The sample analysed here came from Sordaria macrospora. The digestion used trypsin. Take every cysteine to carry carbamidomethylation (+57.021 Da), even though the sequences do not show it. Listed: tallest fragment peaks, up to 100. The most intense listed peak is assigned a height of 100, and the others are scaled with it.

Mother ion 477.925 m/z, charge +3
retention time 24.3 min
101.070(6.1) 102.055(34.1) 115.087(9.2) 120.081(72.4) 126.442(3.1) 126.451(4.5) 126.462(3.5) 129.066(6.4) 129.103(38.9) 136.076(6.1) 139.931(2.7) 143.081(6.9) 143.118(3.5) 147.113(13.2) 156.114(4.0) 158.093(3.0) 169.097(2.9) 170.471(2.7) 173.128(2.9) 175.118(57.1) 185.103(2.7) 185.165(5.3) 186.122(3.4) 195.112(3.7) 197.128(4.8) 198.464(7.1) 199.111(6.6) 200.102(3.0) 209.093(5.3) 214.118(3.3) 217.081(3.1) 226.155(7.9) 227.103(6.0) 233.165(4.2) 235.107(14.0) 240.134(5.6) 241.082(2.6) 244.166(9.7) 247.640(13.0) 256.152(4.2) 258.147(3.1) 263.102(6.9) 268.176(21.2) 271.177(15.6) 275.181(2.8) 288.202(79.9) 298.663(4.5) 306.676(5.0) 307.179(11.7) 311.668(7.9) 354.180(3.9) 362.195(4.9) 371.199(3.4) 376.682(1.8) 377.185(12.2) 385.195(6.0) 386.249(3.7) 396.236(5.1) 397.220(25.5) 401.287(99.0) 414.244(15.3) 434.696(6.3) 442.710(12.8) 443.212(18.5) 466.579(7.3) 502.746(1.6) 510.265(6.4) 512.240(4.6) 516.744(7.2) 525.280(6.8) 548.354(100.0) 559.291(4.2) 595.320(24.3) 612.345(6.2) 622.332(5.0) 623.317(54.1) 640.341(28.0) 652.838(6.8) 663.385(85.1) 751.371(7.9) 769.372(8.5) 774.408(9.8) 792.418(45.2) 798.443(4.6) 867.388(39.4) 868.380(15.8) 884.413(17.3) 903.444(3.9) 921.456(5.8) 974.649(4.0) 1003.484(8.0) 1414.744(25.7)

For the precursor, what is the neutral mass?
The expression (m/z − 1.00728) × 3 evaluates to 1430.753 Da.

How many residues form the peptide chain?
Peptide length = 11 residues.

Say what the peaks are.
ion	m/z
y1 +R	175.12
y2 +I	288.20
y3 +I	401.29
y4 +F	548.35
y5 +D	663.39
y6 +E	792.42
y7 +E	921.46
b3 +KRE	414.24
b4^2 +P	256.15
b5 +E	640.34
b6 +E	769.37
b6^2	385.20
b7 +D	884.41
b7^2	442.71
y1-NH3	158.09
y2-NH3	271.18
y6-H2O	774.41
y7-H2O	903.44
b2-NH3	268.18
b3-H2O	396.24
b3-NH3	397.22
b3-NH3^2	199.11
b4-NH3^2	247.64
b5-H2O	622.33
b5-NH3	623.32
b5-H2O^2	311.67
b6-H2O	751.37
b6-NH3^2	376.68
b7-NH3	867.39
a3	386.25
a5	612.35
internal EP-H2O	209.09
internal EP	227.10
internal DF-CO	235.11
internal DF	263.10
imm. E	102.06
imm. F	120.08

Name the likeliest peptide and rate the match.
KREPEEDFIIR
P(correct): 0.99

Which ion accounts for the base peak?
The annotation at m/z 548.354 is y4, which stands for the last 4 residues (FIIR), charge 1+.

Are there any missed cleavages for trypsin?
2, C-terminal to K1 and R2.

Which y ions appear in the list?
y1, y2, y3, y4, y5, y6 and y7.